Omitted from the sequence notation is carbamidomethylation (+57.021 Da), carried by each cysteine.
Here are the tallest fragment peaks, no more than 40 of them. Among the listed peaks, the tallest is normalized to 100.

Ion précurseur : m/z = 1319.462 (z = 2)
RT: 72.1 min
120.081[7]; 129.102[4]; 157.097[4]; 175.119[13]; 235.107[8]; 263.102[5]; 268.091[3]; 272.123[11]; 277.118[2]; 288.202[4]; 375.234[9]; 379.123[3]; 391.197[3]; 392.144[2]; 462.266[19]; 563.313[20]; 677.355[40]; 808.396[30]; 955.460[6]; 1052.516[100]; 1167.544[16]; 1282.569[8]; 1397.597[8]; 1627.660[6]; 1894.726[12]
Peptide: GVDFES[Phospho]S[Phospho]EDDDDDPFMNTSSLR
Confidence: confident
Modified residues: phosphorylation on S6 and phosphorylation on S7; Monoisotopic mass: 2636.9139 Da; Intensity explained: 94%; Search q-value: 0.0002; From protein: Double-strand break repair protein MRE11 (MRE11, P49959); Protein positions: 683-704; Species: Homo sapiens; Measured neutral mass: 2636.909 Da
What each peak is: 175.119 [y1]; 288.202 [y2]; 375.234 [y3]; 462.266 [y4]; 563.313 [y5]; 677.355 [y6]; 808.396 [y7]; 955.460 [y8]; 1052.516 [y9]; 1167.544 [y10]; 1282.569 [y11]; 1397.597 [y12]; 1627.660 [y14]; 157.097 [b2]; 272.123 [b3]; 129.102 [a2]; 235.107 [DF-CO internal]; 263.102 [DF internal]; 277.118 [FE internal]; 392.144 [DFE internal]; 120.081 [F immonium]

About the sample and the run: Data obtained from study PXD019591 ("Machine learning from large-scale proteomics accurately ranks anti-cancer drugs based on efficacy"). The sample was prepared from Homo sapiens. The sample: material: cancer cell line. The sample was digested using trypsin. Mass spectrometer used: Q Exactive Plus.